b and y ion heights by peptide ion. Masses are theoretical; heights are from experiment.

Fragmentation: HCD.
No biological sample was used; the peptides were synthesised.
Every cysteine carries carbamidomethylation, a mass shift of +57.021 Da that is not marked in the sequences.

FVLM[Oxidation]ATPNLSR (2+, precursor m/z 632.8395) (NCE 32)
<peaks>
175.12:6.00 "y1+"
247.14:64.01 "b2+"
262.15:7.00 "y2+"
293.67:2.00 "y5++"
360.23:16.00 "b3+"
375.24:5.00 "y3+"
453.23:7.00 "y8++"
489.28:3.00 "y4+"
507.26:6.00 "b4+"
509.77:13.00 "y9++"
578.30:2.00 "b5+"
586.33:87.99 "y5+"
687.38:41.99 "y6+"
758.42:100.00 "y7+"
905.45:33.01 "y8+"
1018.53:24.00 "y9+"
1117.60:1.00 "y10+"
</peaks>

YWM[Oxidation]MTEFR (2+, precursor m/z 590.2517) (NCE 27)
<peaks>
175.12:3.00 "y1+"
322.19:8.00 "y2+"
350.15:33.01 "b2+"
415.68:4.00 "y6++"
451.23:6.00 "y3+"
497.19:13.00 "b3+"
508.72:24.00 "y7++"
552.28:18.01 "y4+"
683.32:48.00 "y5+"
830.35:100.00 "y6+"
1016.43:10.00 "y7+"
</peaks>

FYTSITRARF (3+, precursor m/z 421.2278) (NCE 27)
<peaks>
166.09:2.00 "y1+"
311.14:3.00 "b2+"
425.75:7.00 "y7++"
476.27:100.00 "y8++"
548.80:14.00 "b9++"
557.80:62.01 "y9++"
</peaks>

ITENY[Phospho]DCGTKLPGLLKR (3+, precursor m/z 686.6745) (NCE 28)
<peaks>
175.12:12.00 "y1+"
215.14:35.01 "b2+"
342.23:12.00 "y6++"
416.30:2.00 "y3+"
541.86:2.00 "y10++"
586.40:3.00 "y5+"
621.87:23.00 "y11++"
679.38:11.00 "y12++"
683.46:66.02 "y6+"
688.28:2.00 "b11++"
701.25:2.00 "b5+"
796.54:12.00 "y7+"
800.90:14.00 "y13++"
857.92:60.01 "y14++"
922.44:72.02 "y15++"
972.97:100.00 "y16++"
1242.74:2.00 "y11+"
1262.48:7.00 "b10+"
</peaks>

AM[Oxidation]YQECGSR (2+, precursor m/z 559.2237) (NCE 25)
<peaks>
175.12:2.00 "y1+"
219.08:31.01 "b2+"
262.15:2.00 "y2+"
319.17:7.00 "y3+"
382.14:8.00 "b3+"
450.19:9.00 "y7++"
479.20:14.00 "y4+"
510.20:5.00 "b4+"
523.71:15.00 "y8++"
608.25:23.00 "y5+"
639.24:3.00 "b5+"
736.30:24.00 "y6+"
899.37:100.00 "y7+"
</peaks>

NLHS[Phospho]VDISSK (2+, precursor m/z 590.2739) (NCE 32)
<peaks>
147.11:54.98 "y1+"
228.13:12.00 "b2+"
234.14:33.01 "y2+"
321.18:39.99 "y3+"
365.19:24.00 "b3+"
434.26:34.01 "y4+"
476.71:100.00 "y8++"
549.29:17.00 "y5+"
746.29:22.00 "b6+"
815.35:20.00 "y7+"
952.41:9.00 "y8+"
</peaks>

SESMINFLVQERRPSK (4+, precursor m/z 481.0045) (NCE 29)
<peaks>
147.11:5.00 "y1+"
215.14:3.33 "y5+++"
217.08:28.34 "b2+"
304.11:13.33 "b3+"
322.20:3.33 "y5++"
371.56:1.67 "y9+++"
420.58:3.33 "y10+++"
435.15:6.67 "b4+"
450.75:8.33 "y7++"
496.29:3.33 "y12+++"
500.29:60.01 "y8++"
539.97:3.33 "y13+++"
548.24:3.33 "b5+"
556.83:58.35 "y9++"
563.29:3.33 "b14+++"
630.36:68.31 "y10++"
643.40:3.33 "y5+"
662.28:3.33 "b6+"
687.39:100.00 "y11++"
743.93:76.66 "y12++"
809.45:3.33 "y13++"
</peaks>

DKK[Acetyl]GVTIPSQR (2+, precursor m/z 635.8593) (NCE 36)
<peaks>
175.12:10.00 "y1+"
244.13:10.00 "b2+"
303.18:3.00 "y2+"
390.21:3.00 "y3+"
414.23:22.00 "b3+"
471.26:7.00 "b4+"
487.26:56.98 "y4+"
570.32:4.00 "b5+"
578.35:5.00 "y10++"
600.35:13.00 "y5+"
671.37:2.00 "b6+"
701.39:46.00 "y6+"
784.46:2.00 "b7+"
800.46:15.00 "y7+"
857.48:100.00 "y8+"
1027.59:42.99 "y9+"
</peaks>

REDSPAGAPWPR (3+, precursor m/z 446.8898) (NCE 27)
<peaks>
175.12:4.00 "y1+"
272.17:18.01 "y2+"
278.16:58.01 "y4++"
293.14:18.01 "b5++"
313.67:1.00 "y5++"
328.65:11.00 "b6++"
357.16:9.00 "b7++"
392.68:2.00 "b8++"
401.18:7.00 "b3+"
426.23:2.00 "y8++"
458.25:13.00 "y3+"
488.21:38.99 "b4+"
555.30:100.00 "y4+"
626.34:4.00 "y5+"
656.30:7.00 "b6+"
683.36:29.00 "y6+"
713.32:58.98 "b7+"
754.40:6.00 "y7+"
784.36:20.00 "b8+"
</peaks>

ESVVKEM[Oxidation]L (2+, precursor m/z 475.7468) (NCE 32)
<peaks>
132.10:17.00 "y1+"
217.08:15.00 "b2+"
279.14:18.99 "y2+"
316.15:5.00 "b3+"
318.18:1.00 "y5++"
408.18:13.00 "y3+"
536.27:100.00 "y4+"
543.31:3.00 "b5+"
635.34:93.99 "y5+"
672.36:4.00 "b6+"
734.41:24.00 "y6+"
819.39:3.00 "b7+"
821.44:8.00 "y7+"
</peaks>

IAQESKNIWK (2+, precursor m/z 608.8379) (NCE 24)
<peaks>
147.11:24.00 "y1+"
185.13:18.99 "b2+"
313.19:16.00 "b3+"
333.19:28.00 "y2+"
442.23:8.00 "b4+"
442.75:1.00 "b8++"
446.28:4.00 "y3+"
516.78:77.00 "y8++"
529.26:3.00 "b5+"
535.79:5.00 "b9++"
552.30:100.00 "y9++"
560.32:9.00 "y4+"
657.36:4.00 "b6+"
688.41:8.00 "y5+"
771.40:7.00 "b7+"
775.45:24.00 "y6+"
884.48:29.00 "b8+"
904.49:33.01 "y7+"
1032.55:20.00 "y8+"
1070.56:18.99 "b9+"
1103.58:7.00 "y9+"
</peaks>

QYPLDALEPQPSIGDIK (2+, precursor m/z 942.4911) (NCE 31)
<peaks>
147.11:10.00 "y1+"
260.20:11.00 "y2+"
292.13:9.00 "b2+"
375.22:2.00 "y3+"
389.18:5.00 "b3+"
432.25:14.00 "y4+"
545.33:7.00 "y5+"
632.36:2.00 "y6+"
688.33:4.00 "b6+"
729.41:70.02 "y7+"
796.93:6.00 "y15++"
801.41:2.00 "b7+"
930.46:2.00 "b8+"
954.53:100.00 "y9+"
1083.57:18.99 "y10+"
1196.65:14.00 "y11+"
1267.69:10.00 "y12+"
1382.72:9.00 "y13+"
1592.85:9.00 "y15+"
</peaks>

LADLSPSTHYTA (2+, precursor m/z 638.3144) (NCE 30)
<peaks>
185.13:37.99 "b2+"
191.10:6.00 "y2+"
300.16:100.00 "b3+"
388.68:7.00 "y7++"
413.24:9.00 "b4+"
432.20:4.00 "y8++"
461.74:2.00 "b9++"
491.22:13.00 "y4+"
500.27:12.00 "b5+"
592.27:5.00 "y5+"
679.30:4.00 "y6+"
776.36:81.98 "y7+"
863.39:56.01 "y8+"
976.47:12.00 "y9+"
1091.50:31.01 "y10+"
1162.54:12.00 "y11+"
</peaks>